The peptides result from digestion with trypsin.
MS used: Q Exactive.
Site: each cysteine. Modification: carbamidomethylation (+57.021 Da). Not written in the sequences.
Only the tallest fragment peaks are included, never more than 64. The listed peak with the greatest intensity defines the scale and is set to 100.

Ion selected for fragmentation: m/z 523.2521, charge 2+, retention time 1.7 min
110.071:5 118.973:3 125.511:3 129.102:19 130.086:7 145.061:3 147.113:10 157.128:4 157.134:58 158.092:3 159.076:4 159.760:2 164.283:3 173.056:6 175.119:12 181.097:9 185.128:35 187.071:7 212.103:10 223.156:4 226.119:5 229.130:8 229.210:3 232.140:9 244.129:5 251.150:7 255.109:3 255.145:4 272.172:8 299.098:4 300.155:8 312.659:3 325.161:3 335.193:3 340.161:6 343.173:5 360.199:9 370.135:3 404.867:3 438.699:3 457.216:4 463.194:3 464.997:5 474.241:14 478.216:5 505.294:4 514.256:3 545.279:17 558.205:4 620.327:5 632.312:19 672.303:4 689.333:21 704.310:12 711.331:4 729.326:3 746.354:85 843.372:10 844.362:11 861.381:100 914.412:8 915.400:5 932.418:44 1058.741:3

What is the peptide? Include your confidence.
LADGGSANQGR, 0.99

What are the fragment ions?
175.119 [y1], 232.140 [y2], 360.199 [y3], 474.241 [y4], 545.279 [y5], 632.312 [y6], 689.333 [y7], 746.354 [y8], 861.381 [y9], 932.418 [y10], 185.128 [b2], 300.155 [b3], 158.092 [y1-17], 343.173 [y3-17], 457.216 [y4-17], 672.303 [y7-17], 729.326 [y8-17], 843.372 [y9-18], 844.362 [y9-17], 914.412 [y10-18], 915.400 [y10-17], 157.134 [a2], 145.061 [GS internal], 159.076 [SA internal], 173.056 [DG internal], 187.071 [AD internal]

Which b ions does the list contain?
b2 and b3.

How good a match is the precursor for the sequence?
Error in ppm: -5.0 (calculated m/z 523.2547).

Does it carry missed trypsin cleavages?
It has none.